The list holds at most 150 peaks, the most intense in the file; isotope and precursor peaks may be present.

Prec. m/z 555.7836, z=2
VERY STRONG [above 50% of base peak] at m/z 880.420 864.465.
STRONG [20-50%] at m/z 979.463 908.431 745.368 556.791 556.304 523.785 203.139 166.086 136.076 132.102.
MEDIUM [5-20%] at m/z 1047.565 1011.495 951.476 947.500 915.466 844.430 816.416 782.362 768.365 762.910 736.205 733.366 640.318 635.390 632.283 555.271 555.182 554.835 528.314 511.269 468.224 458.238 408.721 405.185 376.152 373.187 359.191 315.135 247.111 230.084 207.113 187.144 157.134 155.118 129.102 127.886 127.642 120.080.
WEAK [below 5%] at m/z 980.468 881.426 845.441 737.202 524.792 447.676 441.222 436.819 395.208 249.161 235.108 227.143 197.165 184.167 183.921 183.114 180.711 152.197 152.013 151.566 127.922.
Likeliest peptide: VM(+15.99)NDRLYAI
Est. probability: 99%
Modifications: oxidation on M2
Molecular formula: C48H79N13O15S
Monoisotopic mass: 1109.5539 Da
Bond coverage: 7 of 8
Protein match: Kelch-like protein 14 (KLHL14, Q9P2G3)
Position in protein: 515-523
Organism: Homo sapiens
Order not fixed by the main ion series: N3-D4
Peak labels: y1 = 132.102, y2 = 203.139, y5 = 635.390, y7 = 864.465, y8 = 1011.495, b2 = 247.111, b5 = 632.283, b6 = 745.368, b6++ = 373.187, b7 = 908.431, b8 = 979.463, y8-CH4SO = 947.500, b2-CH4SO = 183.114, b7-CH4SO = 844.430, b8-CH4SO = 915.466, a8 = 951.476, prec-CH4SO++ = 523.785, internal YA-CO = 207.113, internal YA = 235.108, Y immonium = 136.076, b7-CH4SO M+1 = 845.441, b8 M+1 = 980.468

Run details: The specimen is from Homo sapiens. Cell pellets lysed in IGEPAL buffer; serial immunoaffinity capture (BB7.2 then W6/32); acid elution, 5 kDa filter, C18 desalting, iRT spike; nanoLC-MS/MS on Q Exactive Plus, DDA, HCD. The sample: strain: SU-DIPG38; material: cultured cells; health: diffuse intrinsic pontine glioma; medium: tumor stem medium; extract: HLA-A2 peptide pull-down (BB7.2); method: Q Exactive Plus, nanoLC-MS/MS DDA. There was no protease digestion in this experiment.